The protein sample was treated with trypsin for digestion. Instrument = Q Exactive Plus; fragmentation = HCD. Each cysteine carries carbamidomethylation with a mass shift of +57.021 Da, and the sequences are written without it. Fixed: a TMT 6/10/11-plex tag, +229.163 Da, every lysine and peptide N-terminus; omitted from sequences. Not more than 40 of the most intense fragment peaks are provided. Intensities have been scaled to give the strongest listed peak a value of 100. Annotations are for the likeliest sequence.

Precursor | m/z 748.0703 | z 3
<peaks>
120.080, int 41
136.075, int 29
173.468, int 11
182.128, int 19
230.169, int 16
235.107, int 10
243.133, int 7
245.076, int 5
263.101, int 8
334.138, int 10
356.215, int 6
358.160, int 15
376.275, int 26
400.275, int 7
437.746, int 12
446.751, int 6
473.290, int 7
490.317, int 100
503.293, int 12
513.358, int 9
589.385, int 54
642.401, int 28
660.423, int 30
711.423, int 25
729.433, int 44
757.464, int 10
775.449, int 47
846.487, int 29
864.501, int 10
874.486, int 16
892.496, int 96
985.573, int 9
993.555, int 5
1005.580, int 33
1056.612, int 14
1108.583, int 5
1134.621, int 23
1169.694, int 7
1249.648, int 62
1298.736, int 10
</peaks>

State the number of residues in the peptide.
Residues: 16.

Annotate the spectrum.
376.275 -> y1 +K; 490.317 -> y2 +N; 589.385 -> y3 +V; 660.423 -> y4 +A; 775.449 -> y5 +D; 846.487 -> y6 +A; 993.555 -> y7 +F; 1108.583 -> y8 +D; 400.275 -> b2 +GI; 513.358 -> b3 +L; 642.401 -> b4 +E; 729.433 -> b5 +S; 892.496 -> b6 +Y; 1005.580 -> b7 +L; 1134.621 -> b8 +E; 1249.648 -> b9 +D; 473.290 -> y2-17; 711.423 -> b5-18; 874.486 -> b6-18; 864.501 -> a6; 235.107 -> int DF-28; 243.133 -> int LE; 245.076 -> int ED; 263.101 -> int DF; 334.138 -> int DFA; 356.215 -> int ILE; 358.160 -> int LED; 120.080 -> immonium F; 136.075 -> immonium Y; 230.169 -> whole tag

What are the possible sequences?
1. GILESYLEDFADAVNK	99%

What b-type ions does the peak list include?
b2, b3, b4, b5, b6, b7, b8 and b9.